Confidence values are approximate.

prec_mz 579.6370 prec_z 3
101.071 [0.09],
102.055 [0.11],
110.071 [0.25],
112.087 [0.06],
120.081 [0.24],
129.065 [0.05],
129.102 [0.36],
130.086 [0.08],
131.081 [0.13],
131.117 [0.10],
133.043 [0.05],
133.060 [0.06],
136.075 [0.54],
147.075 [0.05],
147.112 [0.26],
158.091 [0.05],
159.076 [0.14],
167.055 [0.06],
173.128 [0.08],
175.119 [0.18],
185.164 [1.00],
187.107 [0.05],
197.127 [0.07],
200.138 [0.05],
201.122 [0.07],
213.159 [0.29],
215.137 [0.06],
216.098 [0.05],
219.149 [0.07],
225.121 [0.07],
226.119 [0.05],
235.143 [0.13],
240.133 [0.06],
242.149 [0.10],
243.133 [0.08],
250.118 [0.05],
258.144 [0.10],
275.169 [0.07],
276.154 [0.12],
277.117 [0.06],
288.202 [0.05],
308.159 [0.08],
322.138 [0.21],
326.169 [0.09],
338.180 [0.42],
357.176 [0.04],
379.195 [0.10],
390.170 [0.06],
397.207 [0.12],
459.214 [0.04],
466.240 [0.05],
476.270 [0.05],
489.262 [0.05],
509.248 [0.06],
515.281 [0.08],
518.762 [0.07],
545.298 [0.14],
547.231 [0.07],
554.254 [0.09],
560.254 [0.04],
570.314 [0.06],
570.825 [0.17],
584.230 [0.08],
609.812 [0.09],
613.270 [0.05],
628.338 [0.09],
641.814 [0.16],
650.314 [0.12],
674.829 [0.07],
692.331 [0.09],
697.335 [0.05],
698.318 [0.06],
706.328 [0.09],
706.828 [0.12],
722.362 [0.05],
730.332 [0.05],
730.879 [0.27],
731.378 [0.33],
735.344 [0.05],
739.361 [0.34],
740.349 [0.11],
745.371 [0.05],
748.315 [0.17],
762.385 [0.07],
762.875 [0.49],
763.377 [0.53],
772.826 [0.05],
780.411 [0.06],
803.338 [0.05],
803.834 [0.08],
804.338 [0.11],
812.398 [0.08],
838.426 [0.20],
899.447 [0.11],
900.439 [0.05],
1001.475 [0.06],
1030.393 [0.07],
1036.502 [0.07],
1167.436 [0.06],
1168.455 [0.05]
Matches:
1. LVLEM(+15.99)VHHNTASLEK, 99%
Molecular formula: C75H125N21O24S | Share of listed intensity explained: 44% | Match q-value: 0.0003 | Source protein: Tyrosine-protein kinase BAZ1B (BAZ1B, Q9UIG0) | Precursor neutral mass: 1735.889 Da
Peak identities:
185.164  a2
763.377  y13++ isotope
762.875  y13++
129.102  y1-H2O
731.378  b13++
213.159  b2
730.879  y13-CH4SO++
147.112  y1
110.071  imm H
641.814  y11++
276.154  y2
706.828  y12++ isotope
899.447  y8
102.055  imm E
258.144  y2-H2O
609.812  y11-CH4SO++
706.328  y12++
130.086  y1-NH3
812.398  y14++
1036.502  y9
518.762  y9++
762.385  y7
674.829  b12++
780.411  y14-CH4SO++
390.170  int. LEM(+15.99)
697.335  y12-H2O++
745.371  y7-NH3
722.362  b13-H2O++
476.270  y4

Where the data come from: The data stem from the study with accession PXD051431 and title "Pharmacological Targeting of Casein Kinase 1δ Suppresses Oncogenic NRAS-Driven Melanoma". The sample is from Homo sapiens. Digestion enzyme: trypsin. MS2 spectra: HCD, acquired on Q Exactive.